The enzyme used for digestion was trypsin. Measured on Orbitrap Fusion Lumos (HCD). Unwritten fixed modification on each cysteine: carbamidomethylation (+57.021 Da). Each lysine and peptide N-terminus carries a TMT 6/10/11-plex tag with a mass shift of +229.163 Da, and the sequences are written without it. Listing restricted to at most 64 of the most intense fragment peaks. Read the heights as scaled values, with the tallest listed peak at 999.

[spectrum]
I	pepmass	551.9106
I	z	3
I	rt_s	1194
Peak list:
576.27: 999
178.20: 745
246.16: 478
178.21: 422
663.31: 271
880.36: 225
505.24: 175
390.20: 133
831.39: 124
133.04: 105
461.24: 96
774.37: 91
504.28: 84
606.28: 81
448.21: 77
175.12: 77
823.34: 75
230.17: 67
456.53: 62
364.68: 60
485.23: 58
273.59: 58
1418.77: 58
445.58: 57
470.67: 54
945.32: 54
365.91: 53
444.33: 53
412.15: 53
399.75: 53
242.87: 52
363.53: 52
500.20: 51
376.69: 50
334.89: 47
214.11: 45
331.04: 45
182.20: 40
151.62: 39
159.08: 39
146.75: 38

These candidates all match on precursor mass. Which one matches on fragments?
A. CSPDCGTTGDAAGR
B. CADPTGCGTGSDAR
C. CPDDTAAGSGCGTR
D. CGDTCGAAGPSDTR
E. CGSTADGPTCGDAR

B = CADPTGCGTGSDAR. b and y ion matches: 2 for A, 13 for B, 2 for C, 7 for D and 3 for E.

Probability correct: 99%
Identified fragments: imm. C(cam) (133.04) | int. TG (159.08) | y1 (175.12) | tag ion (230.17) | y2 (246.16) | b1 (390.20) | y4 (448.21) | b2 (461.24) | y5 (505.24) | b3 (576.27) | y6 (606.28) | y7 (663.31) | b5 (774.37) | y8 (823.34) | b6 (831.39) | y9 (880.36)